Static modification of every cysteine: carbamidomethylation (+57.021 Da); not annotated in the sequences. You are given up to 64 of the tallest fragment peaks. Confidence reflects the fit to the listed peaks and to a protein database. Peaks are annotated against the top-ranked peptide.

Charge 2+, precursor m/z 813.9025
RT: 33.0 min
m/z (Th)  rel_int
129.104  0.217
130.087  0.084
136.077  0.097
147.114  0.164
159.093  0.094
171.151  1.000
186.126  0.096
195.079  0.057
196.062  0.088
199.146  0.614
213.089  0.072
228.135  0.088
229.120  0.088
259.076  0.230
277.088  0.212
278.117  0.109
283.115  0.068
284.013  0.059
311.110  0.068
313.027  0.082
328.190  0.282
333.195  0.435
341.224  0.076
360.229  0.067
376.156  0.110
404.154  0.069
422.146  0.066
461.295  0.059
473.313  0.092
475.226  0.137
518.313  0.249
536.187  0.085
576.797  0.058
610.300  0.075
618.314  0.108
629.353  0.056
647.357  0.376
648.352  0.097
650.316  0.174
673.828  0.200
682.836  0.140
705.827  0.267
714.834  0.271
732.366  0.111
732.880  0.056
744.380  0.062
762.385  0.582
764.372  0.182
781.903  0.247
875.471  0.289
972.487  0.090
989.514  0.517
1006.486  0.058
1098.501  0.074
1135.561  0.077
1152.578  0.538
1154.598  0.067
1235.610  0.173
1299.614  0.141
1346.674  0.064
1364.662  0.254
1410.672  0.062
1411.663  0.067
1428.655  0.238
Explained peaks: {"y1 +K": 147.11, "y2 +W": 333.20, "y3 +K": 461.30, "y4 +G": 518.31, "y5 +E": 647.36, "y6 +D": 762.39, "y7 +I": 875.47, "y8 +N": 989.51, "y9 +Y": 1152.58, "y9^2": 576.80, "y10 +M(ox)": 1299.61, "y10^2": 650.32, "y11 +E": 1428.66, "y11^2": 714.83, "y12^2 +V": 764.37, "b2 +VV": 199.15, "b3 +E": 328.19, "b4 +M(ox)": 475.23, "y1-18": 129.10, "y1-17": 130.09, "y5-18": 629.35, "y6-18": 744.38, "y8-17": 972.49, "y9-17": 1135.56, "y10-64": 1235.61, "y10-64^2": 618.31, "y11-64": 1364.66, "y11-64^2": 682.84, "y11-18^2": 705.83, "y12-64^2": 732.37, "a2": 171.15, "precursor-64^2": 781.90, "internal-GK": 186.13, "internal-NI": 228.14, "internal-VE": 229.12, "internal-EM(ox)-18": 259.08, "internal-EM(ox)": 277.09, "internal-YN": 278.12, "internal-M(ox)Y-28": 283.12, "internal-M(ox)Y": 311.11, "internal-VEM(ox)": 376.16, "imm. Y": 136.08, "imm. W": 159.09}
Top candidate: VVEM(ox)YNIDEGKWK (0.99)
Modified residues: oxidation on M4 | Intensity explained: 85% | Bonds covered: 12 of 12 | Protein: Kelch domain-containing protein 8A (KLHDC8A, Q8IYD2) | Residues the ladder does not order: none

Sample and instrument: Material from Homo sapiens was analysed. Proteins were proteolysed with trypsin. Fragmentation mode: HCD.